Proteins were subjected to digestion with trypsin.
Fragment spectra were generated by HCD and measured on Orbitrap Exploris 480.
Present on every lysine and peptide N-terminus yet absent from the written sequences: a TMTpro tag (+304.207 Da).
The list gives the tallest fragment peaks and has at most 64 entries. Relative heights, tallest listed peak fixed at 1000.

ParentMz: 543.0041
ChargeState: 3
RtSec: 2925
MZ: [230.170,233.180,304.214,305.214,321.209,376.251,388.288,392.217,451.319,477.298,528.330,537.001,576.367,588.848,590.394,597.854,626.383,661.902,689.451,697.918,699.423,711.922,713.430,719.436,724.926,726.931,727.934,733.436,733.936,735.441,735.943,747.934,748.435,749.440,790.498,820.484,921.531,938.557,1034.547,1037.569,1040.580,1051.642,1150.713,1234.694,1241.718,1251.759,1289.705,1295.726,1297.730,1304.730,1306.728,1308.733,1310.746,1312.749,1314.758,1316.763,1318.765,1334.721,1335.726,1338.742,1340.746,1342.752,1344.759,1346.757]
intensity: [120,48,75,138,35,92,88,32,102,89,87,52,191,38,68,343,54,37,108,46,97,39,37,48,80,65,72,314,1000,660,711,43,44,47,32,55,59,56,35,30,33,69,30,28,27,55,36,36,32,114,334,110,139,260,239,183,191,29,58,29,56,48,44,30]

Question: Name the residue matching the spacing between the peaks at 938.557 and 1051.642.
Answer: They sit 113.085 apart, and that matches leucine or isoleucine (L/I) (residue mass 113.084).

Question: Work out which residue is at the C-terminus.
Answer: Lysine, K.

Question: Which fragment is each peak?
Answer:
  304.214 y2(2+)
  305.214 intact tag
  376.251 b1
  451.319 y1
  477.298 b2
  537.001 precursor-H2O(3+)
  576.367 b3
  588.848 b8(2+)
  590.394 y2-NH3
  626.383 y8(2+)
  689.451 b4
  719.436 y3-NH3
  790.498 b5
  820.484 y4-NH3
  921.531 y5-NH3
  938.557 y5
  1051.642 y6
  1150.713 y7
  1251.759 y8

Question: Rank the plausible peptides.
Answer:
- ATVLTTERK (prob. 0.99)

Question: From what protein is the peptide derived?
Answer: Pre-mRNA-processing factor 19 (PRPF19, Q9UMS4), residues 180 to 188.